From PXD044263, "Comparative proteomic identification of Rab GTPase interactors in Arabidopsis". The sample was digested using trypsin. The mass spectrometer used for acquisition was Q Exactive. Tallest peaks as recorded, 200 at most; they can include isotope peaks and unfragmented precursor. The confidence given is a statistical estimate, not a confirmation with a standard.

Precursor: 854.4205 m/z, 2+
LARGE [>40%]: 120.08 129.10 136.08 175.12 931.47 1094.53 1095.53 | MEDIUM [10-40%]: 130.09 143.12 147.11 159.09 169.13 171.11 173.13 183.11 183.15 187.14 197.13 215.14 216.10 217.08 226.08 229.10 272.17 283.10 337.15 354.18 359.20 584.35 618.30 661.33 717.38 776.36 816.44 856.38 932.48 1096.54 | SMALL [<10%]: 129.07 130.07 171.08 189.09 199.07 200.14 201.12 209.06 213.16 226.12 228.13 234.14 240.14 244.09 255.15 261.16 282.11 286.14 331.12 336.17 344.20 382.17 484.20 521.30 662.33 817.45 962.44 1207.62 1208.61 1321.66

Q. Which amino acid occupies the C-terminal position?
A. R, arginine.

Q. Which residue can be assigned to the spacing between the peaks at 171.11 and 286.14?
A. The peaks are 115.03 apart, matching aspartate (D) with residue mass 115.03.

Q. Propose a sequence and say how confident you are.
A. GIDTNLYDVVC[Carbamidomethyl]VSPR
Match confidence: 99%
Competing matches: none

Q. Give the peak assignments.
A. imm. Y (136.08), a2 (143.12), b2 (171.11), y1 (175.12), int. DT-CO (189.09), int. DT-H2O (199.07), int. NL-CO (200.14), int. TN (216.10), int. DT (217.08), int. NL (228.13), y2-NH3 (255.15), y2 (272.17), b3 (286.14), int. DTN (331.12), y3 (359.20), b5-NH3 (484.20), y5 (618.30), y11++ (661.33), y7 (816.44), y8 (931.47), y8 isotope (932.48), y9 (1094.53), y9 isotope (1095.53), y9 2nd isotope (1096.54), y10 (1207.62), y11 (1321.66)

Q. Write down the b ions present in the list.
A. b2 and b3.